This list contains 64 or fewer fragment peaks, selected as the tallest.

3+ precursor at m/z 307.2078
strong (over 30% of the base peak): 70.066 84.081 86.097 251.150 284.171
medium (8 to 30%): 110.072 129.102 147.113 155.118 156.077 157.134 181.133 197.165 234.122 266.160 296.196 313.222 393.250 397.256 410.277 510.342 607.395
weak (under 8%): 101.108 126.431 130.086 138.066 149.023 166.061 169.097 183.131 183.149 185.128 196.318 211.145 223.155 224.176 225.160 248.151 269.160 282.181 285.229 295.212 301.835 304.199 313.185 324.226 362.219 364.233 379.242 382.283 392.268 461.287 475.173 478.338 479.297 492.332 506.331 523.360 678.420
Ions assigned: {"y1": 147.11, "y2": 284.17, "y3": 397.26, "y4": 510.34, "y5": 607.40, "y5²⁺": 304.20, "b3": 313.22, "b4": 410.28, "b5": 523.36, "y1-H2O": 129.10, "y1-NH3": 130.09, "y2-H2O": 266.16, "y3-H2O": 379.24, "y4-H2O": 492.33, "b2-H2O": 224.18, "b2-NH3": 225.16, "b3-H2O": 295.21, "b3-NH3": 296.20, "b4-H2O": 392.27, "b4-NH3": 393.25, "b5-NH3": 506.33, "a1": 101.11, "a3": 285.23, "a4": 382.28, "internal LA-CO": 157.13, "internal AP": 169.10, "internal PL-CO": 183.15, "internal LA": 185.13, "internal PL": 211.15, "internal LH-CO": 223.16, "internal LH": 251.15, "internal LAP": 282.18, "internal PLL": 324.23, "internal LLH": 364.23, "internal PLLH": 461.29, "P immonium": 70.07, "K-NH3 immonium": 84.08, "L/I immonium": 86.10, "H immonium": 110.07}
Proposed sequence: KLAPLLHK
Posterior probability: 99%
Alternatives: -
Modifications: none
Chemical formula: C44H78N12O9
Monoisotopic mass: 918.6015 Da
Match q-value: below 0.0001
Source protein: NIPSNAP domain-containing protein (SMACR_09107, A0A8S8ZKG7)
Position in protein: 203-210
Precursor neutral mass: 918.602 Da
Order not shown by the fragments: K1-A3

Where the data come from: Material from Sordaria macrospora was analysed. Conditions of this sample: strain: R19027 (wild type); genotype: wild type; genome: PRJNA391581; material: mycelium; time: 7 days; medium: BMM liquid medium; method: trypsin digestion, pH 8. The digest was prepared with trypsin.